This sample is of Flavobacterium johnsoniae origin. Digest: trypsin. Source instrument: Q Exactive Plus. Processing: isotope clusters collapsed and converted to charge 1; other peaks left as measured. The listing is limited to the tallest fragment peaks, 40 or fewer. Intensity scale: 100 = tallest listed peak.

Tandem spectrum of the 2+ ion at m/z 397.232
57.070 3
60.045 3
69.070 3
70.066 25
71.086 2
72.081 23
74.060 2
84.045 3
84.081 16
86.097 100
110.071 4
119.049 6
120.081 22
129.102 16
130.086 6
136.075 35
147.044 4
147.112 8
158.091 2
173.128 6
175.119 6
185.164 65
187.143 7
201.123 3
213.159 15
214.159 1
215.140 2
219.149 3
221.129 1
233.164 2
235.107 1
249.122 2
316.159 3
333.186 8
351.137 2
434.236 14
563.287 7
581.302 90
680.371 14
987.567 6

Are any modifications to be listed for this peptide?
No reportable modification.

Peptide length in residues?
Its length is 7 residues.

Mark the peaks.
{"175.119": "y(1) +R", "333.186": "y(3) +SA", "434.236": "y(4) +T", "581.302": "y(5) +F", "680.371": "y(6) +V", "213.159": "b(2) +IV", "158.091": "y(1)-NH3", "316.159": "y(3)-NH3", "563.287": "y(5)-H2O", "185.164": "a(2)", "221.129": "internal-FT-CO", "249.122": "internal-FT", "60.045": "imm(S)", "72.081": "imm(V)", "74.060": "imm(T)", "86.097": "imm(L/I)", "120.081": "imm(F)"}

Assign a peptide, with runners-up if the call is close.
IVFTSAR - 0.95